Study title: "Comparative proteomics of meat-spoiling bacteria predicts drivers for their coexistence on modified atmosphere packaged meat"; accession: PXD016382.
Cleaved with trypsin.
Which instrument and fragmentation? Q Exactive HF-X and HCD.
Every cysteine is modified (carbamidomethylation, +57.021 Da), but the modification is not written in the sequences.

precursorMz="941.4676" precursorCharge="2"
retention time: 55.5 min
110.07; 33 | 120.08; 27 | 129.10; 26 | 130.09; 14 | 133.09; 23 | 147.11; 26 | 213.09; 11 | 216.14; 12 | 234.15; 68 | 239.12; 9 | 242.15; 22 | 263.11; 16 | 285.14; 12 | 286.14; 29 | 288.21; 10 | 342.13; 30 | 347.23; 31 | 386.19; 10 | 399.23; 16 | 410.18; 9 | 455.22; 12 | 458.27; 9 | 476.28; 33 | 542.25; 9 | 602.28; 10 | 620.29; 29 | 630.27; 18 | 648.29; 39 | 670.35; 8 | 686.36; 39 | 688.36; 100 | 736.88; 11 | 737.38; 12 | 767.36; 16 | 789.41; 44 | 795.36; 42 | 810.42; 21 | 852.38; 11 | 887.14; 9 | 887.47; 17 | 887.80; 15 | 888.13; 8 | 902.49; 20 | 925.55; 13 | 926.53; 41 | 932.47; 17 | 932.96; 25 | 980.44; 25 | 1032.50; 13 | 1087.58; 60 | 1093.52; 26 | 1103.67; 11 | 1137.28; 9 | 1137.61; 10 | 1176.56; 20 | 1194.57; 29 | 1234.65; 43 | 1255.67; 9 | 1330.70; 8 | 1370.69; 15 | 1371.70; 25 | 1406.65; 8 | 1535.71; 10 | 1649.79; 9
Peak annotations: no ion series assigned
Peptide candidates: unassigned